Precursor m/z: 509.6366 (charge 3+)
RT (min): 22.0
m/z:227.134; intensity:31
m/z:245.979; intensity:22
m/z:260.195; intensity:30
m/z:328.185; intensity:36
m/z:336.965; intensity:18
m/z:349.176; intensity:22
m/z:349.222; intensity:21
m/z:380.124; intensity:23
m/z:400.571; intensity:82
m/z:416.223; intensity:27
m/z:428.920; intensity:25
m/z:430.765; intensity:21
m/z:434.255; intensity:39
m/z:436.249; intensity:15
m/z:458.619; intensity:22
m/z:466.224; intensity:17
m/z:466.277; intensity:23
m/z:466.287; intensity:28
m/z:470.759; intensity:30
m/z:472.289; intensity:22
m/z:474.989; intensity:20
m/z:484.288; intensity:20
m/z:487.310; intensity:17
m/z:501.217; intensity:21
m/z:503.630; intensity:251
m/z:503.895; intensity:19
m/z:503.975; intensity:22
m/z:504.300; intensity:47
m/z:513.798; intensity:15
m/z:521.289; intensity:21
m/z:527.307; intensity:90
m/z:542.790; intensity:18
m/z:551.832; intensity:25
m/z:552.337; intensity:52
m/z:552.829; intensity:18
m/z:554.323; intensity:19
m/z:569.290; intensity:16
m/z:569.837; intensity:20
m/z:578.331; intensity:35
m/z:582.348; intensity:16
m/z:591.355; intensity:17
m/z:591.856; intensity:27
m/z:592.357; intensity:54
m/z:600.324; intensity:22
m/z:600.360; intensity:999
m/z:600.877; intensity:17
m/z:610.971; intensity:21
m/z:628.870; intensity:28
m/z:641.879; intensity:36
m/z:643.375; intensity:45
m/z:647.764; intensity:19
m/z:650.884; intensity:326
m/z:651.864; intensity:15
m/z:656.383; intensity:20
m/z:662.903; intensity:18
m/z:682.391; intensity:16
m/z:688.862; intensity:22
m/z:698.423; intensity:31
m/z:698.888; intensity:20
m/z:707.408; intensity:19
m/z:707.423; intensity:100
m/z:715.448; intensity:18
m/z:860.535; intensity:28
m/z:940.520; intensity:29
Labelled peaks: 260.195 is y(2) | 328.185 is b(3) | 400.571 is y(10)³⁺ | 430.765 is y(7)²⁺ | 434.255 is y(11)³⁺ | 487.310 is y(8)²⁺ | 503.630 is prec-H2O³⁺ | 551.832 is y(9)²⁺ | 591.355 is y(10)-H2O²⁺ | 591.856 is y(10)-NH3²⁺ | 600.360 is y(10)²⁺ | 641.879 is y(11)-H2O²⁺ | 650.884 is y(11)²⁺ | 682.391 is b(12)-NH3²⁺ | 698.423 is y(12)-H2O²⁺ | 707.423 is y(12)²⁺ | 860.535 is y(7)
Putative IDs:
1. (ac)-ALTPELSRQTKLK	0.99
Modified residues: acetylation on the N-terminus
Matched intensity: 64%
Bond coverage: 7 of 12
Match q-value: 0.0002
Protein: Sulfotransferase 1C2 (Sult1c2, Q9D939)
Location: 2-14
Organism: Mus musculus
Neutral mass: 1525.888 Da
Order not shown by the fragments: S7-K11, L12-K13

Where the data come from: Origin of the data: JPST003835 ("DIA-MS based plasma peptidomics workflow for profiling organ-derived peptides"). The sample was prepared from Mus musculus. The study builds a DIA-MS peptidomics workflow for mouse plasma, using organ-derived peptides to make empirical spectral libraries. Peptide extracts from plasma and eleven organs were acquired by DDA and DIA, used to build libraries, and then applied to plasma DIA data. Sample details: material: pancreas; extract: endogenous peptide extract. The samples were not digested with a protease. MS/MS acquired on timsTOF HT.